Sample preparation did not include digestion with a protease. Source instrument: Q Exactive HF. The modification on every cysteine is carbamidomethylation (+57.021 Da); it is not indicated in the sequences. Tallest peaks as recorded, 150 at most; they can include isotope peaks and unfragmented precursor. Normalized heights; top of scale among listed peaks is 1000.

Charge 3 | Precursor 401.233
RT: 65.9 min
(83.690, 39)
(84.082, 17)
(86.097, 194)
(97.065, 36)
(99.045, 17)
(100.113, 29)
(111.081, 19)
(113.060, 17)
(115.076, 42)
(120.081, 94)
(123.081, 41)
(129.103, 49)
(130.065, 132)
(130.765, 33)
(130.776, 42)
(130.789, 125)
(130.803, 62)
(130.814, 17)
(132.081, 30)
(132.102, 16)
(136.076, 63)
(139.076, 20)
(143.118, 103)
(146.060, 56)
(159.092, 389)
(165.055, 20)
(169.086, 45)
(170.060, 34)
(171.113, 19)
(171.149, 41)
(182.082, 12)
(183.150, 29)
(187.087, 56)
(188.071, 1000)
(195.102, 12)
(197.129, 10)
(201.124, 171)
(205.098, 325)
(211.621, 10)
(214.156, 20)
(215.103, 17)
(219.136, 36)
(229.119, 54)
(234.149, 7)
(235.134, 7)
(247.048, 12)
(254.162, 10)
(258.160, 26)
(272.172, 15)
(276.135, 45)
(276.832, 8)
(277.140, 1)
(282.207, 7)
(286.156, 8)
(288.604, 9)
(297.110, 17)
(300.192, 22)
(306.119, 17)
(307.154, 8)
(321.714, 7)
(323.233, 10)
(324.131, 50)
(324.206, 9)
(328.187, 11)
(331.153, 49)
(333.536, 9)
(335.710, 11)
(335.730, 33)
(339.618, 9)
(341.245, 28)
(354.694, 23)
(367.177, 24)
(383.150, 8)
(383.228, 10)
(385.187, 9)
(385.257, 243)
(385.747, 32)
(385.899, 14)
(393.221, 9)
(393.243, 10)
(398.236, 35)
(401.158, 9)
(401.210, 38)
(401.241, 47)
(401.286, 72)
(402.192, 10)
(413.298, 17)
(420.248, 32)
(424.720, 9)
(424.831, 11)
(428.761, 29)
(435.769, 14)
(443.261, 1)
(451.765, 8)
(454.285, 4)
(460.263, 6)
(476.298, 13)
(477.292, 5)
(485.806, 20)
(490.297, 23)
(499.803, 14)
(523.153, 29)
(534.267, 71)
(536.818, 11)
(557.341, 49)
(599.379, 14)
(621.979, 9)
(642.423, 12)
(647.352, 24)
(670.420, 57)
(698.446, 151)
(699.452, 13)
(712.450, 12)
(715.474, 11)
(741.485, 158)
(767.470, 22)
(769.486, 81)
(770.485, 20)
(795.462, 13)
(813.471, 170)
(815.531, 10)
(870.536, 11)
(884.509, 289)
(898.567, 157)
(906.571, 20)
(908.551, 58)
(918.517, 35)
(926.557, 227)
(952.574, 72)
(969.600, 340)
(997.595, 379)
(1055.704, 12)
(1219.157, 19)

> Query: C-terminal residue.
Residue: tryptophan (W).

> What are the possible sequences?
RKKWVDLAW (confident, 99%)

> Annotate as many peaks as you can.
  205.098 y(1)
  276.135 y(2)
  413.298 b(3)
  599.379 b(4)
  300.192 b(4)²⁺
  698.446 b(5)
  813.471 b(6)
  926.557 b(7)
  997.595 b(8)
  187.087 y(1)-H2O
  795.462 b(6)-H2O
  398.236 b(6)-H2O²⁺
  908.551 b(7)-H2O
  490.297 b(8)-H2O²⁺
  898.567 a(7)
  969.600 a(8)
  328.187 int(VDL)
  84.082 K-NH3 immonium
  86.097 L/I immonium
  159.092 W immonium
  277.140 y(2) M+1
  699.452 b(5) M+1